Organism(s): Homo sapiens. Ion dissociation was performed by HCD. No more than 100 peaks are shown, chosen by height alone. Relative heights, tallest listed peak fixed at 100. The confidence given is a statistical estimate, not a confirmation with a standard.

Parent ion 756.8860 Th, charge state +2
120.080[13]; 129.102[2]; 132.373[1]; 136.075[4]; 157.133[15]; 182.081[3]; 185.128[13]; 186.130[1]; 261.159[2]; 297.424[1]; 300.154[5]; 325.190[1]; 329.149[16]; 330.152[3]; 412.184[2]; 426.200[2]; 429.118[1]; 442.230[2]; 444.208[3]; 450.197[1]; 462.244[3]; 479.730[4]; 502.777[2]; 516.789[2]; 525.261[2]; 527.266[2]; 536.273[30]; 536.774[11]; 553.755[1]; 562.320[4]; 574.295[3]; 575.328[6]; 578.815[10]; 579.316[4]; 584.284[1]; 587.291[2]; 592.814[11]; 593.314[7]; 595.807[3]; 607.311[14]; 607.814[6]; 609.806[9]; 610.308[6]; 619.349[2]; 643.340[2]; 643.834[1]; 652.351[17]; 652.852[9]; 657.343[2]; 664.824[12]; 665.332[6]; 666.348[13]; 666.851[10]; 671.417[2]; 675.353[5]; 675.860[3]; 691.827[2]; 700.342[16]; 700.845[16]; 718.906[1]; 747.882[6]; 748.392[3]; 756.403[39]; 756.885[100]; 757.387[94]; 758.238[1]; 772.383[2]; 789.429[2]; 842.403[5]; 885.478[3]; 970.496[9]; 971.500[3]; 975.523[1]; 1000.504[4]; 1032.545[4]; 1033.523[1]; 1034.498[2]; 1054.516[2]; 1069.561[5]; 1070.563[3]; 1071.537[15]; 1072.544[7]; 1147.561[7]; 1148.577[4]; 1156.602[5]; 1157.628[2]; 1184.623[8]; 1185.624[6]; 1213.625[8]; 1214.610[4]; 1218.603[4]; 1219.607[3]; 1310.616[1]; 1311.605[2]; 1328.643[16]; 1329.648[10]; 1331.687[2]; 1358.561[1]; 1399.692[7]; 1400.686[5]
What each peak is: 182.081 -> y1 +Y | 329.149 -> y2 +F | 442.230 -> y3 +I | 842.403 -> y6 +RED | 970.496 -> y7 +K | 1069.561 -> y8 +V | 1156.602 -> y9 +S | 1213.625 -> y10 +G | 607.311 -> y10^2+ | 1328.643 -> y11 +D | 664.824 -> y11^2+ | 1399.692 -> y12 +A | 700.342 -> y12^2+ | 185.128 -> b2 +IA | 300.154 -> b3 +D | 444.208 -> b5 +GS | 1071.537 -> b10 | 536.273 -> b10^2+ | 1184.623 -> b11 +I | 592.814 -> b11^2+ | 1331.687 -> b12 +F | 666.348 -> b12^2+ | 1311.605 -> y11-NH3 | 691.827 -> y12-NH3^2+ | 426.200 -> b5-H2O | 525.261 -> b6-H2O | 1054.516 -> b10-NH3 | 527.266 -> b10-H2O^2+ | 657.343 -> b12-H2O^2+ | 157.133 -> a2 | 747.882 -> precursor-H2O^2+ | 756.885 -> precursor^2+ | 261.159 -> IF internal | 120.080 -> imm F | 136.075 -> imm Y | 186.130 -> b2 isotope | 330.152 -> y2 isotope | 536.774 -> b10^2+ isotope | 593.314 -> b11^2+ isotope | 607.814 -> y10^2+ isotope | 665.332 -> y11^2+ isotope | 666.851 -> b12^2+ isotope | 700.845 -> y12^2+ isotope | 757.387 -> precursor^2+ isotope | 971.500 -> y7 isotope | 1070.563 -> y8 isotope | 1072.544 -> b10 isotope | 1185.624 -> b11 isotope | 1329.648 -> y11 isotope | 1400.686 -> y12 isotope
Interpretation: IADGSVKREDIFY (confident)
Modifications: none
Share of listed intensity explained: 73%
Bonds covered: 10 of 12
Observed mass: 1511.757 Da
Residues the ladder does not order: R8-D10